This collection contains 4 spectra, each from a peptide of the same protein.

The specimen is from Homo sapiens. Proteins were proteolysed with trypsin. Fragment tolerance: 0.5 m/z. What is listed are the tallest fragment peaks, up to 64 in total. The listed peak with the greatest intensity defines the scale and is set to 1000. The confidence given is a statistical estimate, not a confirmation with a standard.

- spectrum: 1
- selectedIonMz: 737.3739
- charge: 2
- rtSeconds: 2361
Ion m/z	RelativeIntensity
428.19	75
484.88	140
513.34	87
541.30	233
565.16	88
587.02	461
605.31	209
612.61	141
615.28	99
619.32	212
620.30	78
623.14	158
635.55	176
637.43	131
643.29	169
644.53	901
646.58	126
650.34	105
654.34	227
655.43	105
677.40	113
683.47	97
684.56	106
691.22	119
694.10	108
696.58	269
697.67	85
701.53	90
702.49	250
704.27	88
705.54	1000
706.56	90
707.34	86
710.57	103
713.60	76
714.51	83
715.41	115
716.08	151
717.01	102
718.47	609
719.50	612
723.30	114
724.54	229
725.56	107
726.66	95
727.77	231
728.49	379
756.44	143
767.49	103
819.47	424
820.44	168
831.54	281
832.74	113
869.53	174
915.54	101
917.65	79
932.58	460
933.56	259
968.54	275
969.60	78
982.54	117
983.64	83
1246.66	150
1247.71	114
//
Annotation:
605.31 y5
718.47 y6
831.54 y7
968.54 y8
484.88 y8²⁺
587.02 y10²⁺
644.53 y11²⁺
643.29 b6
756.44 b7
869.53 b8
982.54 b9
728.49 parent-H2O²⁺
832.74 y7 13C
969.60 y8 13C
983.64 b9 13C
Top candidate: ADDGFHLLLM(ox)TPK, high

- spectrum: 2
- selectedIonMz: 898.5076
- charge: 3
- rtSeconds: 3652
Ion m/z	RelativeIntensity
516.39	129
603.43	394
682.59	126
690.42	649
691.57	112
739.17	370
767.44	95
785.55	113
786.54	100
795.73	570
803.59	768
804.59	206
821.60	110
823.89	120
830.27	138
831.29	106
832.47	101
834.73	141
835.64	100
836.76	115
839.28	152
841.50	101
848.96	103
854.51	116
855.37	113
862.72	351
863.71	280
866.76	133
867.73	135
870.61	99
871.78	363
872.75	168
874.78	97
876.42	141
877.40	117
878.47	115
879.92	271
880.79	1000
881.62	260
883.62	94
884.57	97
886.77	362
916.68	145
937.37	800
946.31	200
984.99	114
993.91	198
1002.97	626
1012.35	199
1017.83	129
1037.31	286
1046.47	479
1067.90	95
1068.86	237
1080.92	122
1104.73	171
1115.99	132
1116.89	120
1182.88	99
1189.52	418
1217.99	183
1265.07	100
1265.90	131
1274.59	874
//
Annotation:
516.39 y5
603.43 y6
690.42 y7
803.59 y8
916.68 y9
1017.83 y10
1104.73 y11
682.59 b12²⁺
739.17 b13²⁺
795.73 b14²⁺
839.28 b15²⁺
946.31 b17²⁺
1002.97 b18²⁺
1046.47 b19²⁺
1189.52 b22²⁺
1217.99 b23²⁺
1274.59 b24²⁺
880.79 b16-H2O²⁺
1037.31 b19-H2O²⁺
870.61 a8
785.55 y8-H2O or y22³⁺
691.57 y7 13C
804.59 y8 13C
Top candidate: VLQDTVLESHLQLLSTILSSAQGLK, high

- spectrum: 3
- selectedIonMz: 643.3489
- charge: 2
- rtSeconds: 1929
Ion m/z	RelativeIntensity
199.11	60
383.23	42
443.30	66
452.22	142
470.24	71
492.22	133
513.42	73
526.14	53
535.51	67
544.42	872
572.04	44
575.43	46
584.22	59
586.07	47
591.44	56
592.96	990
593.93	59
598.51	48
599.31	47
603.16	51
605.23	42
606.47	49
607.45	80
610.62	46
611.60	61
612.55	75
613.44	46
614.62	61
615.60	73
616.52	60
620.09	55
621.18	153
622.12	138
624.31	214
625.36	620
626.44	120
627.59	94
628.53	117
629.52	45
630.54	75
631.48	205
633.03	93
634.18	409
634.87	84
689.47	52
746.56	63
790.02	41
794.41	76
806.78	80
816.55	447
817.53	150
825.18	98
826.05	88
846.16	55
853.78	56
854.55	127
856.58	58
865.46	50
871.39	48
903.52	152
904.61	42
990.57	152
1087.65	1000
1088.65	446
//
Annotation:
492.22 y4
591.44 y5
816.55 y7
903.52 y8
990.57 y9
1087.65 y10
544.42 y10²⁺
592.96 y11²⁺
199.11 b2
383.23 b4
470.24 b5
794.41 b8
452.22 b5-H2O
634.18 parent-H2O²⁺
817.53 y7 13C
904.61 y8 13C
1088.65 y10 13C
Top candidate: TPPSSPQVGFLR, high

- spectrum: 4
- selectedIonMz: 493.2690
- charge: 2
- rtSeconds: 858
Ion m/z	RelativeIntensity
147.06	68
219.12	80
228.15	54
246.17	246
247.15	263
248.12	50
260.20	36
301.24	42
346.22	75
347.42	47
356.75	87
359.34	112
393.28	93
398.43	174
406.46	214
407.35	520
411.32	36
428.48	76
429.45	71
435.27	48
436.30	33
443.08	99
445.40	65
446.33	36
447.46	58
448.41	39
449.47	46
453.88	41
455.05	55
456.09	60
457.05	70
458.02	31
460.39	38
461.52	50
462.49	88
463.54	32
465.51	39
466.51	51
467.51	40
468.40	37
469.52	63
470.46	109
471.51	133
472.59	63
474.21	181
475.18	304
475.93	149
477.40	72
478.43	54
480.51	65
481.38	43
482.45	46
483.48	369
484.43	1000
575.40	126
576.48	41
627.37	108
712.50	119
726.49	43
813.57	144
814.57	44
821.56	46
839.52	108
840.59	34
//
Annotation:
260.20 y2
359.34 y3
575.40 y5
712.50 y6
356.75 y6²⁺
813.57 y7
407.35 y7²⁺
443.08 y8²⁺
411.32 b4
627.37 b6
726.49 b7
839.52 b8
398.43 y7-H2O²⁺
393.28 b4-H2O
821.56 b8-H2O
246.17 a3
484.43 parent-H2O²⁺
576.48 y5 13C
814.57 y7 13C
840.59 b8 13C
Top candidate: TATHTDVLK, high

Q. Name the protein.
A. Nucleolar protein 6 (NOL6, Q9H6R4).

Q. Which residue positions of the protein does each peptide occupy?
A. VLQDTVLESHLQLLSTILSSAQGLK (301-325), ADDGFHLLLMTPK (452-464), TATHTDVLK (780-788), TPPSSPQVGFLR (891-902).

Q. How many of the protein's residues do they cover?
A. Of the 1146 residues in the protein, the peptides cover 59, or 5%.